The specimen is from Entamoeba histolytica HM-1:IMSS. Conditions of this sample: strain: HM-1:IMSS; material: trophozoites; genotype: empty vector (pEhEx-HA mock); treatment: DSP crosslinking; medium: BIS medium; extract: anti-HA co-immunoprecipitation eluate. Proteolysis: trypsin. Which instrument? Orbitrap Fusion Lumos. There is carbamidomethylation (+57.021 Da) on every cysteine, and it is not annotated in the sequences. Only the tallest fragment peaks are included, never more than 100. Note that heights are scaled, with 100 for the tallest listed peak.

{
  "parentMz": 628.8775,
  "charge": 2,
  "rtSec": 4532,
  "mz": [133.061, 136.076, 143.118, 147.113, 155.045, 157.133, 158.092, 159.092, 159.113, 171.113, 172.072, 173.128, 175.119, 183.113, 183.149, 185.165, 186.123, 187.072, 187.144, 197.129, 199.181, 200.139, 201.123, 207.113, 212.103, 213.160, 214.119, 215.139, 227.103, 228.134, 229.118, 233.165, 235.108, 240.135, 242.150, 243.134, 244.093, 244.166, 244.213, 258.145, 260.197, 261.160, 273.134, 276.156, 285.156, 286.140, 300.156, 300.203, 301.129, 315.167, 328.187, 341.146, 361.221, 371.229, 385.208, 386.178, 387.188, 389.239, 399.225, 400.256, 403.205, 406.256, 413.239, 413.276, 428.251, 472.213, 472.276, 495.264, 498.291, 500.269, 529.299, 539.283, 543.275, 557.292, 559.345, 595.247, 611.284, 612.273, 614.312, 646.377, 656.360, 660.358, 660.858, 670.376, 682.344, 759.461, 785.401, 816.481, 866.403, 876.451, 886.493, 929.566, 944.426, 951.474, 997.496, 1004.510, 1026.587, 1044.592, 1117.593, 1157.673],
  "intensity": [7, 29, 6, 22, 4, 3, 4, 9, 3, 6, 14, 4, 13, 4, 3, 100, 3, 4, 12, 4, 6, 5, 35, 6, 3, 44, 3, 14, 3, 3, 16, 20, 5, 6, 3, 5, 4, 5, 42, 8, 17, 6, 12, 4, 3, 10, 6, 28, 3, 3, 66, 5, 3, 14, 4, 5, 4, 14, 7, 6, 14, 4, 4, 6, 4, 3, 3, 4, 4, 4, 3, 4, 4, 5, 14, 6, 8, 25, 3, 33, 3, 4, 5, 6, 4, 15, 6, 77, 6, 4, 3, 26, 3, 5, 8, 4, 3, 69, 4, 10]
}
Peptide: VLDIGLSGIELK, near certain, 99%
Formula: C57H101N13O18 | Theoretical neutral mass: 1255.7388 Da | Matched intensity: 59% | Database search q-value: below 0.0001 | Protein match: Damaged DNA binding protein, putative (EHI_194860, C4M401) | Location: 615-626 | Species: Entamoeba histolytica | Precursor neutral mass: 1255.740 Da | Order taken from the database: G8-I9
Fragment assignments:
mz,ion
185.17,a2
816.48,y8
1044.59,y10
328.19,b3
213.16,b2
201.12,int. LS
646.38,y6
929.57,y9
147.11,y1
260.20,y2
229.12,int. LD
759.46,y7
371.23,y3-H2O
559.35,y5
389.24,y3
215.14,int. IE-CO
1157.67,y11
286.14,int. DIG
258.15,int. GLS
399.23,int. LDIG
240.14,int. GLS-H2O
300.16,int. GIE
143.12,int. IG-CO
171.11,int. IG
243.13,int. IE
387.19,int. SGIE
498.29,b5
183.11,int. LS-H2O
413.24,int. GIEL
173.13,int. LS-CO
315.17,int. GLSG
1026.59,y10-H2O